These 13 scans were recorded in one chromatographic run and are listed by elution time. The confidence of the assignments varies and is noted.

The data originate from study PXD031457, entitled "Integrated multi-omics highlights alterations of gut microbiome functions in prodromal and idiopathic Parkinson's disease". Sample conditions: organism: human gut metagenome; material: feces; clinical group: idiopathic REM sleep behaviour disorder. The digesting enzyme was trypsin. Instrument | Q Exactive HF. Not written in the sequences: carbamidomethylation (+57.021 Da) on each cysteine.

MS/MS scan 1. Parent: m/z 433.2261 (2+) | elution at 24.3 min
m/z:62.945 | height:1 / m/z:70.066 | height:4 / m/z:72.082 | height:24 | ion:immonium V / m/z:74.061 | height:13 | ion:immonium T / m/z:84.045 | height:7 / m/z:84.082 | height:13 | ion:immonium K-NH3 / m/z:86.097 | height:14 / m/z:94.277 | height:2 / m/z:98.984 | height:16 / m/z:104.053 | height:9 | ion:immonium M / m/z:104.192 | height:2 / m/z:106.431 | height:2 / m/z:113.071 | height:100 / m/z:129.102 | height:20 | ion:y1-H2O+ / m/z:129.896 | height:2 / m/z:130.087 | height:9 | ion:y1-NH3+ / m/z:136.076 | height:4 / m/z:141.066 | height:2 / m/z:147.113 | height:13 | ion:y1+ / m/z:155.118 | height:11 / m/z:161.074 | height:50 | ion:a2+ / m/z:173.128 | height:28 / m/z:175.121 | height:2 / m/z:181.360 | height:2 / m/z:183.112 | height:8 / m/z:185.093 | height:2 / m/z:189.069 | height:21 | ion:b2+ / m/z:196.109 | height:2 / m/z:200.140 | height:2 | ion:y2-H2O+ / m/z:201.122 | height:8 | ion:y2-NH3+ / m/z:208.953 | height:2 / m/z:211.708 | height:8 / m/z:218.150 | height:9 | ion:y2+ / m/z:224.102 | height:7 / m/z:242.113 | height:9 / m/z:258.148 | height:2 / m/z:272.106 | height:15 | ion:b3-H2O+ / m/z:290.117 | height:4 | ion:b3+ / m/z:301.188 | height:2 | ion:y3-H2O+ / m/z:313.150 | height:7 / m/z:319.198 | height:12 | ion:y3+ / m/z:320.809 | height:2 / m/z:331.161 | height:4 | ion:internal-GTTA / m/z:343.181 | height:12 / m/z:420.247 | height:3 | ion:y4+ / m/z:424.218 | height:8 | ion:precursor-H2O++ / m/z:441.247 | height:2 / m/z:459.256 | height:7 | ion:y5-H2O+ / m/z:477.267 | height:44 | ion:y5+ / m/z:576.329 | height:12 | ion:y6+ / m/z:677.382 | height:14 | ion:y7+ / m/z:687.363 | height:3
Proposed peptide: GMTVGTTAK
Confidence: high, 99%
Lower-ranked matches: none

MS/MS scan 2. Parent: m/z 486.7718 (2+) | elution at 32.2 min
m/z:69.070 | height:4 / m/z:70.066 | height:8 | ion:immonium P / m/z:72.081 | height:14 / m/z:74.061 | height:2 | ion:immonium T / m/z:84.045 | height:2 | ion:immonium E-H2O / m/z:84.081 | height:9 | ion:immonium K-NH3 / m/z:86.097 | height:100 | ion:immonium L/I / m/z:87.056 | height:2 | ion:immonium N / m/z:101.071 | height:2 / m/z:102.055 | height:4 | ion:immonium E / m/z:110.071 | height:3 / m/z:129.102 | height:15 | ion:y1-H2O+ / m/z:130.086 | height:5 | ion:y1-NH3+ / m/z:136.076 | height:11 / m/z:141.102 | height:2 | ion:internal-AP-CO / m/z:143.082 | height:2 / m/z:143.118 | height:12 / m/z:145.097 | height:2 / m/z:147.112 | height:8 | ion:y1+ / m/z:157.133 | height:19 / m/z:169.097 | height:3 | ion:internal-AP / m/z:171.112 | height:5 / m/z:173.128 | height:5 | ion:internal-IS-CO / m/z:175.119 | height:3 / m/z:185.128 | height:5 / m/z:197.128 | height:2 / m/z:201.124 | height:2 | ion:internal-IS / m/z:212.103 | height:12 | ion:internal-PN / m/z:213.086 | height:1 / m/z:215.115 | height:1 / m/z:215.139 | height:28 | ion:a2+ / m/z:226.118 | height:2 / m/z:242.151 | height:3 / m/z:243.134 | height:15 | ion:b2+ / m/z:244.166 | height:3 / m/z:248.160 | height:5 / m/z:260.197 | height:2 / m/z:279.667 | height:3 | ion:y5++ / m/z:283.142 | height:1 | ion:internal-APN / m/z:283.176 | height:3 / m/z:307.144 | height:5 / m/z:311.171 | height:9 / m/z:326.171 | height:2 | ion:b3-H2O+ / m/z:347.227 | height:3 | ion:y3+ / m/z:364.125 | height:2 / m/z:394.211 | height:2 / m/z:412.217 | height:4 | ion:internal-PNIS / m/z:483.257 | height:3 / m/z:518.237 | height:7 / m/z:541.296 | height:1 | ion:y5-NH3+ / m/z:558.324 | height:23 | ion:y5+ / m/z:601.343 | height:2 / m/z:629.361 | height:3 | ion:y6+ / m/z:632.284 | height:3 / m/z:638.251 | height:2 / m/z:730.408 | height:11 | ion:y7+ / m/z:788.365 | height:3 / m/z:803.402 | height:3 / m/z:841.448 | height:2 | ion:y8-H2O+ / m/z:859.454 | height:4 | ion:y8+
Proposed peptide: LETAPNISK
Confidence: fairly high, 95%
Lower-ranked matches: none

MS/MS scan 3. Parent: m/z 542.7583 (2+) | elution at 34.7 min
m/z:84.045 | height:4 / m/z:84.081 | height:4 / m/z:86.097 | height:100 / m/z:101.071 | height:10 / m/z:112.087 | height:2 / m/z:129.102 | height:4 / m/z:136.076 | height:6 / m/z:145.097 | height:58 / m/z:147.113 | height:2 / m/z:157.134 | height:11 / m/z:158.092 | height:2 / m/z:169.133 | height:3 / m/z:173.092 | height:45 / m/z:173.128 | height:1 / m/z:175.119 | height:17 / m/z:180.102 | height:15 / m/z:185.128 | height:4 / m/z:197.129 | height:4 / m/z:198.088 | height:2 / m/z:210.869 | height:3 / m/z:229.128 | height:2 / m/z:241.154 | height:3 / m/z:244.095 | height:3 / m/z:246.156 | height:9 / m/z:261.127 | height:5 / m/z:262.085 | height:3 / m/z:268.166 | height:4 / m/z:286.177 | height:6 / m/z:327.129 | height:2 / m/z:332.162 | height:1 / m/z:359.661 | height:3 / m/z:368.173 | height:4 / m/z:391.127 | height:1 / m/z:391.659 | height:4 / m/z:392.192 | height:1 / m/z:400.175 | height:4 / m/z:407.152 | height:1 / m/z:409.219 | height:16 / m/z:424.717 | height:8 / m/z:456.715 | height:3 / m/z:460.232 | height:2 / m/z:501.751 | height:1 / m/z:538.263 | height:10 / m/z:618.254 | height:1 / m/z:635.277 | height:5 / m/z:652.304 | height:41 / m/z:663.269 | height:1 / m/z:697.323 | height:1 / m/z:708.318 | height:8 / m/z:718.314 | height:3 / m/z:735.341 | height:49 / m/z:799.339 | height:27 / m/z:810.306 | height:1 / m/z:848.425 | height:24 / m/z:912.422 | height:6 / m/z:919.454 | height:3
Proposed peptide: unknown

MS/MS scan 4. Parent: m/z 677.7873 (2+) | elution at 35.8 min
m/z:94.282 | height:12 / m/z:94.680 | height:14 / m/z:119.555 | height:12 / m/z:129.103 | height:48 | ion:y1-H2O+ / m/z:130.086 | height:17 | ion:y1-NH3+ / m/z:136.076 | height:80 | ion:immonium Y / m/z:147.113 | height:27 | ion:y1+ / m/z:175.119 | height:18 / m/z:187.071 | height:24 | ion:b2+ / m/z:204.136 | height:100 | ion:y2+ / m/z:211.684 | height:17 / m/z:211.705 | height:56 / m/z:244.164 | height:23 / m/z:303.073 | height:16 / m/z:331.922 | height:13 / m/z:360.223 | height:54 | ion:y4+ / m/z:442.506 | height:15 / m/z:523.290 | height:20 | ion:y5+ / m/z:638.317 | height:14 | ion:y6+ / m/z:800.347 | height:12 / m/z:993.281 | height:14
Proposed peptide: ADNNGNMDYGVGK
Confidence: fairly high, 95%
Lower-ranked matches: none

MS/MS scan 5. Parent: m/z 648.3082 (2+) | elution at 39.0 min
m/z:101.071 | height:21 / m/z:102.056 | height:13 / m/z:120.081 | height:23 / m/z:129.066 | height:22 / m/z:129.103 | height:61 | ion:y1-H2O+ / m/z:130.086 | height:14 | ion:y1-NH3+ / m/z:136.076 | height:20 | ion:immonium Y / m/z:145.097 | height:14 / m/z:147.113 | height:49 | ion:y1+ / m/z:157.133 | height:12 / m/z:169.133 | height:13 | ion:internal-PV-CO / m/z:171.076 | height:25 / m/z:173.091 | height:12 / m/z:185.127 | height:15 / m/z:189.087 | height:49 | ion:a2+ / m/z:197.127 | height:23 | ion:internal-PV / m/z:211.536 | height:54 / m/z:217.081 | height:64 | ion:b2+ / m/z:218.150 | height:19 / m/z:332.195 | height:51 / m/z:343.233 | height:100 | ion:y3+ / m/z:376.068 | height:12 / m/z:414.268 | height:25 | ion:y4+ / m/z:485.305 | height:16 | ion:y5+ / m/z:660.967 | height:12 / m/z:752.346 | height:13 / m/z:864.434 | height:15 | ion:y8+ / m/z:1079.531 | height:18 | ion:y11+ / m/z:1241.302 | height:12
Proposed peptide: TDGGTTDYAAPVK
Confidence: fairly high, 95%
Lower-ranked matches: none

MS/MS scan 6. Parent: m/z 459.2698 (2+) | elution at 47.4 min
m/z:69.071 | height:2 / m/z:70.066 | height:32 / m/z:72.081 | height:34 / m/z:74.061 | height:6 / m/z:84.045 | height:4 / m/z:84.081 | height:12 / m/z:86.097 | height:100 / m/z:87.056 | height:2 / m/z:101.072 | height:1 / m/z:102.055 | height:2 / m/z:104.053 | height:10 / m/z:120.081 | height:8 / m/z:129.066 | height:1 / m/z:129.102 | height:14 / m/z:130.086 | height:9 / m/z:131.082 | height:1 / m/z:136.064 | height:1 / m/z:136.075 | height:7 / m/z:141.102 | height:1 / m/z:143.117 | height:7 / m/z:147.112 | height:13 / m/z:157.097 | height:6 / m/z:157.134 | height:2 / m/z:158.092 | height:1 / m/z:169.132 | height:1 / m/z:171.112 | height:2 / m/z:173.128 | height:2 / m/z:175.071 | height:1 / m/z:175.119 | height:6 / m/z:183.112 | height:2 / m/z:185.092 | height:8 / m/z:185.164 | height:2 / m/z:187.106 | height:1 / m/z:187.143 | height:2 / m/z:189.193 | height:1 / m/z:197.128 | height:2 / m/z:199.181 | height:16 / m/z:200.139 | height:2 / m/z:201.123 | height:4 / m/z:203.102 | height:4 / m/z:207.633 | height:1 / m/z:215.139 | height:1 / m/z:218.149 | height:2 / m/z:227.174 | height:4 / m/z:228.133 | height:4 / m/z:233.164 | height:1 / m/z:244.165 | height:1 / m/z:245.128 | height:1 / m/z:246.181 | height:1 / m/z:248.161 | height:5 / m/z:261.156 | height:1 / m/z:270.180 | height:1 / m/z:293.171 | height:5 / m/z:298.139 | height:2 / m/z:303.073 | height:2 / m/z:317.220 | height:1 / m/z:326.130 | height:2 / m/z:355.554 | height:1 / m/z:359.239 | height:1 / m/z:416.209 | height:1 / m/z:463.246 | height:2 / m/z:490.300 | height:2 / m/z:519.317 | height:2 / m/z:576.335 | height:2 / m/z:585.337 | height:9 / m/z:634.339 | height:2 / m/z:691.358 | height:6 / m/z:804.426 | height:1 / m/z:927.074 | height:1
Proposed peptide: unknown

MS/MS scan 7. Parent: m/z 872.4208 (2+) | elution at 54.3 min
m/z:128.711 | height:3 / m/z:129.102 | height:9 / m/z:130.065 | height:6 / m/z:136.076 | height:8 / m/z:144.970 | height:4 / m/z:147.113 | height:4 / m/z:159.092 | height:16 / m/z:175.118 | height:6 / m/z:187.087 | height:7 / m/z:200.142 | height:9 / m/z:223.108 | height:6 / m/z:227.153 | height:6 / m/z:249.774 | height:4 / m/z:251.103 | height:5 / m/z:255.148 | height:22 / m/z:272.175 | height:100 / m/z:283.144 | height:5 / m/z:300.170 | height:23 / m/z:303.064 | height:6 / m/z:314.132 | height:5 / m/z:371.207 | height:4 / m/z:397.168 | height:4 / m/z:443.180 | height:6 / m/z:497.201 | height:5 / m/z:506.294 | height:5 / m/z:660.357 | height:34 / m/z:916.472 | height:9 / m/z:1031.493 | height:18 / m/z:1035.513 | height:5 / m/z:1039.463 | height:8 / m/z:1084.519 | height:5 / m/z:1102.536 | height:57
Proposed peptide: not identified

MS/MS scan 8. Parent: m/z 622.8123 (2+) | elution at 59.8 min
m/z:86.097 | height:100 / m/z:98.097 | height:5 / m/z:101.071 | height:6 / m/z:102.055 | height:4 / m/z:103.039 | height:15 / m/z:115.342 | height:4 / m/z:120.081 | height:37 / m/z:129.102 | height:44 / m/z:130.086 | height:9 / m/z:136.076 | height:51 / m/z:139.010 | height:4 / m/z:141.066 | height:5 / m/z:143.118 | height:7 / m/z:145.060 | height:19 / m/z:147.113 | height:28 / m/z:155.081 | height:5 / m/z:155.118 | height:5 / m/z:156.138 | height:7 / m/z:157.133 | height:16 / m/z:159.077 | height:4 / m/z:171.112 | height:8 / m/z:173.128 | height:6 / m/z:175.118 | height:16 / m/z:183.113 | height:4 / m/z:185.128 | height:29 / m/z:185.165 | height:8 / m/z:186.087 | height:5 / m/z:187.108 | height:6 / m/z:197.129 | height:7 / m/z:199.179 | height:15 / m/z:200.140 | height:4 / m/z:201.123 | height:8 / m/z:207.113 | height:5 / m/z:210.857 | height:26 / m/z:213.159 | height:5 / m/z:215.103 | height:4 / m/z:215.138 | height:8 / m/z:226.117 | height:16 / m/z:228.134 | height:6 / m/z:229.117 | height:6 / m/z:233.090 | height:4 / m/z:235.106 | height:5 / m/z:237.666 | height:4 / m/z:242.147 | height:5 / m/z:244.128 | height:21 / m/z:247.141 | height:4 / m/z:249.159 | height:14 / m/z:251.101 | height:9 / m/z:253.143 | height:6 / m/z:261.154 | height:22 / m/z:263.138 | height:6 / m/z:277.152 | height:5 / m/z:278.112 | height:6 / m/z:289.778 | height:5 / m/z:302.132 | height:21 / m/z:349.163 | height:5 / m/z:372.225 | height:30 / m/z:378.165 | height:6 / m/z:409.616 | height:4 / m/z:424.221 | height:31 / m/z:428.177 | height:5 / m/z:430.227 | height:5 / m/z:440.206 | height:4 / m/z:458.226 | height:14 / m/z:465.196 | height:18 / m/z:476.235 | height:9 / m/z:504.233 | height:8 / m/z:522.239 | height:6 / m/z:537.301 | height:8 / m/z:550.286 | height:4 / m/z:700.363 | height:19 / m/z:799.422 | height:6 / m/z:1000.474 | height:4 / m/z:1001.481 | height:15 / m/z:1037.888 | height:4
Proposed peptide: not identified

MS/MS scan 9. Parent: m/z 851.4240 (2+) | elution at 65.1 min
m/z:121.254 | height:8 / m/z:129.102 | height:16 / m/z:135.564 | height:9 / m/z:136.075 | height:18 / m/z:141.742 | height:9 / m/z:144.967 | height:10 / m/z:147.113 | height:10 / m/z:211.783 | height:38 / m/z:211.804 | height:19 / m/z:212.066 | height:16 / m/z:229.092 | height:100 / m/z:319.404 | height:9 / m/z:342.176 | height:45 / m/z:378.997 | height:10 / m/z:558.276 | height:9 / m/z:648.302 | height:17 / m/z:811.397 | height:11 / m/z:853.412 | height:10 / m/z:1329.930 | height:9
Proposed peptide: unassigned

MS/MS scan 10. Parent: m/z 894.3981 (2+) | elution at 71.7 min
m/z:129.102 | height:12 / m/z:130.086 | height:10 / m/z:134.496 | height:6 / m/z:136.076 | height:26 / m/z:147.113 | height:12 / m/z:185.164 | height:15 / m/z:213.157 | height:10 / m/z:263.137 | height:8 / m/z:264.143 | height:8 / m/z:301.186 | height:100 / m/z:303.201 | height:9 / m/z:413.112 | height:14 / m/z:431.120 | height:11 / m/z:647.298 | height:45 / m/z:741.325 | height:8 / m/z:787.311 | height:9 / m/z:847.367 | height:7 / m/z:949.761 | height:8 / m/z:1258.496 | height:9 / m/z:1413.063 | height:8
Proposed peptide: none found

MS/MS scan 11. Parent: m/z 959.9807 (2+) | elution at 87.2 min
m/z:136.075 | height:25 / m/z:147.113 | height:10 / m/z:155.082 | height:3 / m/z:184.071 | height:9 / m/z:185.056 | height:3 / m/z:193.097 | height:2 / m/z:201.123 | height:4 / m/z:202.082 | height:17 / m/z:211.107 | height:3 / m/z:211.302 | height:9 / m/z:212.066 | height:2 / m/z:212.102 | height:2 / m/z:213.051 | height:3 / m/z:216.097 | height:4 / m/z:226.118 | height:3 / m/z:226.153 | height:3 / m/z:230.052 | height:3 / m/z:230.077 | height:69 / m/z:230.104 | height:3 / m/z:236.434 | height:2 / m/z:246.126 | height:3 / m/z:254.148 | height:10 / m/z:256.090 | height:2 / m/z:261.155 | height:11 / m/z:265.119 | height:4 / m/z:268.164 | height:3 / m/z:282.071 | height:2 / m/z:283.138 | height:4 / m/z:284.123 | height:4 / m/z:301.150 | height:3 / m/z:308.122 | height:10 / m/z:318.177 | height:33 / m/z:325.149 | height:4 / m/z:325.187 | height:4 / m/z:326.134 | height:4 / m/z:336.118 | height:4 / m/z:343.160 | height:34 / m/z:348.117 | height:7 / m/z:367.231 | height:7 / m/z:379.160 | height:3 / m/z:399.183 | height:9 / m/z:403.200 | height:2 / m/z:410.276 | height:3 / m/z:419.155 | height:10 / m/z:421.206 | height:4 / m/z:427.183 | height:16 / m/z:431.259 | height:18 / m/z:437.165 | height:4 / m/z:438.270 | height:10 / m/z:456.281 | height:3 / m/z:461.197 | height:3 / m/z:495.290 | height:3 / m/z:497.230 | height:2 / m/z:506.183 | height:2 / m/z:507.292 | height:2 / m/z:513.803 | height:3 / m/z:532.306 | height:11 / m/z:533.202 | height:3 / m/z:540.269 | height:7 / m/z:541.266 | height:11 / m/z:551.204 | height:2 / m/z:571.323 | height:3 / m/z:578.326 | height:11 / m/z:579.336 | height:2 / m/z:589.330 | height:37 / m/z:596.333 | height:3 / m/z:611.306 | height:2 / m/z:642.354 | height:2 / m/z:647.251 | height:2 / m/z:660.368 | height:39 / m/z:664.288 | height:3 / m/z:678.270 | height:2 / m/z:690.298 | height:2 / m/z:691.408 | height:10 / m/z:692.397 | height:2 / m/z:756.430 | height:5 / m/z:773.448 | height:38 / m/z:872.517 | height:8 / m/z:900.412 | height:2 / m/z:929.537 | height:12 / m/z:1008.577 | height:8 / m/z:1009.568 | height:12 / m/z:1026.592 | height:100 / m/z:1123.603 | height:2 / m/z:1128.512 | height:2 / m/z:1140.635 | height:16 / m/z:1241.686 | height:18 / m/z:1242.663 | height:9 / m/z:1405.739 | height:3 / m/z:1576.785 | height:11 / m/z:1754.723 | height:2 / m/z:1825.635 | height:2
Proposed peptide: unidentified

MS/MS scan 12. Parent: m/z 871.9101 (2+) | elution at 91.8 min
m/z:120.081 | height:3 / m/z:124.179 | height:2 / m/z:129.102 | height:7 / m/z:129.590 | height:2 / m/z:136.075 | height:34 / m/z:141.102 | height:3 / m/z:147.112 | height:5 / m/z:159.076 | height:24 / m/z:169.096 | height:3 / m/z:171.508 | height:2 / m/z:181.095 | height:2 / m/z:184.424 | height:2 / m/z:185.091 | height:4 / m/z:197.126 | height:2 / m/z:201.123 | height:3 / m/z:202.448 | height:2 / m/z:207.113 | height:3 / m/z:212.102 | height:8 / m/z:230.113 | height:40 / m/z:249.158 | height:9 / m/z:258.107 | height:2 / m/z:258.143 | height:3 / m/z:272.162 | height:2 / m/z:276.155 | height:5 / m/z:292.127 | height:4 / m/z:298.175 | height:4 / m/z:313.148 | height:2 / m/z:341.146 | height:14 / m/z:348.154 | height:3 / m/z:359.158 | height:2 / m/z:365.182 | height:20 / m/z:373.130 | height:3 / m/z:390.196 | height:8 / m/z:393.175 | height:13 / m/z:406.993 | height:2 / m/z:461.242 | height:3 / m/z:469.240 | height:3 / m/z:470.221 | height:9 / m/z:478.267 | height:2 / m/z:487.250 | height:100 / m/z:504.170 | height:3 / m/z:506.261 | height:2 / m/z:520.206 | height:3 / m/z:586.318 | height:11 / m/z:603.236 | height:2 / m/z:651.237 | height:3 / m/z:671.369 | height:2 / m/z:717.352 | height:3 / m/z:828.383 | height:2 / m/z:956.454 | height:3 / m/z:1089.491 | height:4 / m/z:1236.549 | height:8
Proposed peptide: no peptide assigned
Part of the spectrum fits: TGAYIFDEQMVPNEK/2 at m/z 871.41, with 147.112 y1+, 159.076 b2+, 230.113 b3+, 276.155 y2+, 390.196 y3+, 393.175 b4+, 487.250 y4+, 506.261 b5+, 586.318 y5+, 1089.491 y9+, 1236.549 y10+

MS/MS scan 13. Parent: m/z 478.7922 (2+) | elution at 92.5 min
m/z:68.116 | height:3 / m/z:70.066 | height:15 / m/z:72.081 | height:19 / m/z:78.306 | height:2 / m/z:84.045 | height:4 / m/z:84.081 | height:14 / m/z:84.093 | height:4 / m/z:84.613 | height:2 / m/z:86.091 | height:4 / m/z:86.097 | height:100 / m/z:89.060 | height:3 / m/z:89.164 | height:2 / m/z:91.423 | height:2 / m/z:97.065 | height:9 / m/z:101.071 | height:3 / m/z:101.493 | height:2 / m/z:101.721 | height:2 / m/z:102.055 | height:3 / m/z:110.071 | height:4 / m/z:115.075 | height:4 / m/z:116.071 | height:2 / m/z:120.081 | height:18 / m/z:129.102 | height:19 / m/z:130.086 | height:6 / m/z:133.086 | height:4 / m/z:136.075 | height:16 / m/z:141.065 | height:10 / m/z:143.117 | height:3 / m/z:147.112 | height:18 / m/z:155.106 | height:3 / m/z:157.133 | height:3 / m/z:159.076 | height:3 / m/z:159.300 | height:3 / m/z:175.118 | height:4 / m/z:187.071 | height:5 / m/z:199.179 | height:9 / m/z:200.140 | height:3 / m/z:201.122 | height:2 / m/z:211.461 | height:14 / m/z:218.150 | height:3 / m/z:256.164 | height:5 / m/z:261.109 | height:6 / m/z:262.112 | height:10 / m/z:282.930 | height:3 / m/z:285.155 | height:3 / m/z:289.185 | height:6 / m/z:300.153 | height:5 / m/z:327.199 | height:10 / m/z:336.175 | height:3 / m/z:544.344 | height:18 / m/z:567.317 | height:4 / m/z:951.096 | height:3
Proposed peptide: no peptide assigned